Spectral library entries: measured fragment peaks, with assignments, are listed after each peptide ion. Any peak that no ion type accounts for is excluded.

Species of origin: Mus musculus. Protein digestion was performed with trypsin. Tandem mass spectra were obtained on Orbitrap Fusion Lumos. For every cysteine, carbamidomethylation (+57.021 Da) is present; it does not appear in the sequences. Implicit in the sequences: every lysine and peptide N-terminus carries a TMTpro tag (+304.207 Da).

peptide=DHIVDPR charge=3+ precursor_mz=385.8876
110.072 ... 57 [imm(H)]
112.088 ... 3 [imm(R-17)]
157.109 ... 2 [y1-18]
158.093 ... 4 [y1-17]
175.120 ... 39 [y1]
213.161 ... 1 [IV internal]
223.156 ... 3 [HI-28 internal]
251.151 ... 2 [HI internal]
254.163 ... 3 [y2-18]
255.146 ... 12 [y2-17]
270.151 ... 1 [b2-18^2+]
272.173 ... 100 [y2]
279.155 ... 15 [b2^2+]
305.216 ... 3 [tag ion]
335.697 ... 2 [b3^2+]
420.243 ... 52 [b1]
465.249 ... 2 [HIVD internal]
486.268 ... 1 [y4]
529.307 ... 13 [a2]
539.290 ... 4 [b2-18]
557.302 ... 38 [b2]
599.352 ... 1 [y5]
Certainty: probable

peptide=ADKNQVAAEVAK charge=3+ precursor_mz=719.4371
305.216 ... 43 [tag ion]
376.253 ... 30 [b1]
451.322 ... 87 [y1]
491.280 ... 37 [b2]
519.319 ... 19 [b4^2+]
522.362 ... 71 [y2]
583.346 ... 100 [b5^2+]
621.426 ... 35 [y3]
632.880 ... 64 [b6^2+]
668.402 ... 54 [b7^2+]
703.912 ... 30 [b8^2+]
750.468 ... 35 [y4]
768.443 ... 70 [b9^2+]
821.515 ... 33 [y5]
892.543 ... 45 [y6]
991.612 ... 9 [y7]
1165.692 ... 10 [b5]
1264.752 ... 11 [b6]
Certainty: confident

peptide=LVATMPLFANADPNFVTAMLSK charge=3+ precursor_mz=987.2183
104.053 ... 21 [imm(M)]
120.081 ... 52 [imm(F)]
183.150 ... 21 [PL-28 internal]
184.109 ... 9 [PN-28 internal]
186.088 ... 13 [AN internal]
211.145 ... 23 [PL internal]
212.104 ... 65 [PN internal]
305.215 ... 14 [tag ion]
358.216 ... 14 [PLF internal]
359.173 ... 54 [PNF internal]
390.302 ... 11 [a1]
418.301 ... 48 [b1]
429.251 ... 8 [PLFA internal]
451.322 ... 54 [y1]
458.242 ... 12 [PNFV internal]
474.198 ... 10 [DPNF internal]
517.369 ... 44 [b2]
538.354 ... 64 [y2]
588.407 ... 46 [b3]
651.440 ... 39 [y3]
661.462 ... 8 [a4]
671.445 ... 34 [b4-18]
689.454 ... 77 [b4]
782.480 ... 32 [y4]
792.500 ... 11 [a5]
802.485 ... 33 [b5-18]
820.495 ... 100 [b5]
954.565 ... 35 [y6]
1030.634 ... 26 [b7]
1053.643 ... 10 [y7]
1177.705 ... 8 [b8]
1411.797 ... 7 [y10]
Certainty: confident

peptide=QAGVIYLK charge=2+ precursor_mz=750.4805
136.077 ... 21 [imm(Y)]
228.135 ... 9 [AGV internal]
305.214 ... 62 [tag ion]
405.280 ... 20 [a1]
433.274 ... 76 [b1]
451.324 ... 93 [y1]
476.318 ... 12 [a2]
504.310 ... 36 [b2]
561.333 ... 64 [b3]
564.408 ... 40 [y2]
632.410 ... 49 [a4]
660.401 ... 100 [b4]
727.478 ... 47 [y3]
773.489 ... 57 [b5]
840.552 ... 10 [y4]
936.550 ... 26 [b6]
1049.639 ... 15 [b7]
Certainty: confident

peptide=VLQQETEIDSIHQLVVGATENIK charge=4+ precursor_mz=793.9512
101.072 ... 11 [imm(Q)]
110.072 ... 36 [imm(H)]
305.214 ... 21 [tag ion]
404.285 ... 28 [b1]
451.323 ... 100 [y1]
517.372 ... 30 [b2]
564.409 ... 19 [y2]
645.429 ... 25 [b3]
678.451 ... 19 [y3]
773.483 ... 16 [b4]
849.464 ... 14 [b12^2+]
913.485 ... 43 [b13^2+]
970.035 ... 38 [b14^2+]
1011.071 ... 10 [b15-17^2+]
1019.574 ... 23 [b15^2+]
1132.604 ... 13 [b7]
Certainty: confident